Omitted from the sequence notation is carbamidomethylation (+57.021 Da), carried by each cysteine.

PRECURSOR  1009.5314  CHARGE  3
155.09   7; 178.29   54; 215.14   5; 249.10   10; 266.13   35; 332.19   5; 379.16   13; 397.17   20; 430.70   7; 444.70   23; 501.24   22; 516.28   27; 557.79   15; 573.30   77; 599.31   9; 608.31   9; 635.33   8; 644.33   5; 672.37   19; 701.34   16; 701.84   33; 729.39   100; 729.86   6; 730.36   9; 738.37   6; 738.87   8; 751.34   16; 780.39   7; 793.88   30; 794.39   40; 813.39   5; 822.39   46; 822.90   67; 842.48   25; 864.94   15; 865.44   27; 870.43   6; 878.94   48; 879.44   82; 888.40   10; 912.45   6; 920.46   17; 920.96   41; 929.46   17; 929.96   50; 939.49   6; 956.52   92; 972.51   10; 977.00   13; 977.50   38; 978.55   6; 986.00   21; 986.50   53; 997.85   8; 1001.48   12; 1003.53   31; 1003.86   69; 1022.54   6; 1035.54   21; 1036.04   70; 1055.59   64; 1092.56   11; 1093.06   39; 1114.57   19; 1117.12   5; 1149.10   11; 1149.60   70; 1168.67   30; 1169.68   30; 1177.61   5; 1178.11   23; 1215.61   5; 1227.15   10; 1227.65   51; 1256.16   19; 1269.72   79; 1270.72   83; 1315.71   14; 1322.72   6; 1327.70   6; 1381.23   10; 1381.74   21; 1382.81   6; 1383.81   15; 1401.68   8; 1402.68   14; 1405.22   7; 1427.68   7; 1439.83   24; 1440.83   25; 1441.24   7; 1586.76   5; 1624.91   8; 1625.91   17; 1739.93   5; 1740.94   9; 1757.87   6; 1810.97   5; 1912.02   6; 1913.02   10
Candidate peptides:
1. HQMPAWHLITADGQGITLVNIGVGPSNAK picked at isotope +1 (90%)
Elemental formula: C134H213N39O39S
Calculated monoisotopic mass: 3024.5604 Da
Share of listed intensity explained: 88%
Backbone bonds with an ion: 22 of 28
From protein: AMP nucleosidase (amn, P0AE13)
Protein's organism: Escherichia coli
Order taken from the database: H1-Q2, P4-W6, P25-S26, N27-K29
Annotated peaks: 729.39 (y8), 956.52 (y10), 1270.72 (y13 iso1), 879.44 (b16(2+) iso1), 1269.72 (y13), 573.30 (y6), 1149.60 (b21(2+) iso1), 1036.04 (b19(2+) iso1), 1003.86 (precursor-NH3(3+) iso1), 822.90 (b15(2+) iso1), 1055.59 (y11), 986.50 (b18(2+) iso1), 1227.65 (b23(2+) iso1), 929.96 (b17(2+) iso1), 878.94 (b16(2+)), 822.39 (b15(2+)), 920.96 (b17-H2O(2+) iso1), 794.39 (b14(2+) iso1), 1093.06 (b20(2+) iso1), 977.50 (b18-H2O(2+) iso1), 266.13 (b2), 701.84 (b12(2+) iso1), 1003.53 (precursor-NH3(3+)), 1169.68 (y12 iso1), 793.88 (b14(2+)), 1168.67 (y12), 516.28 (y5), 1440.83 (y15 iso1), 842.48 (y9), 1439.83 (y15), 1178.11 (b22(2+) iso1), 444.70 (b7(2+)), 501.24 (b8(2+)), 1035.54 (b19(2+)), 986.00 (b18(2+)), 397.17 (b3), 672.37 (y7), 1114.57 (b9), 929.46 (b17(2+)), 1625.91 (y17 iso1), 920.46 (b17-H2O(2+)), 701.34 (b12(2+)), 751.34 (b6), 557.79 (b9(2+)), 1383.81 (y14 iso1), 1402.68 (b12 iso1), 977.00 (b18-H2O(2+)), 379.16 (b3-H2O), 1001.48 (b8), 1092.56 (b20(2+)), 1149.10 (b21(2+)), 249.10 (b2-NH3), 888.40 (b7), 1913.02 (y20 iso1), 1227.15 (b23(2+)), 1740.94 (y18 iso1), 730.36 (b13(2+) iso1), 608.31 (b10(2+)), 599.31 (b10-H2O(2+)), 1624.91 (y17), 1401.68 (b12), 1382.81 (y14), 1912.02 (y20), 870.43 (b16-NH3(2+)), 729.86 (b13(2+)), 939.49 (y10-NH3), 215.14 (internal-IT), 1177.61 (b22(2+)), 1810.97 (y19), 1215.61 (b10), 813.39 (b15-H2O(2+)), 1586.76 (b14), 1739.93 (y18), 332.19 (y3)

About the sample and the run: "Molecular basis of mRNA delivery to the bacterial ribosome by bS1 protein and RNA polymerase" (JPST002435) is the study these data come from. Origin (species): Escherichia coli. The protease here was trypsin. MS2 spectra: HCD, acquired on Orbitrap Fusion Lumos.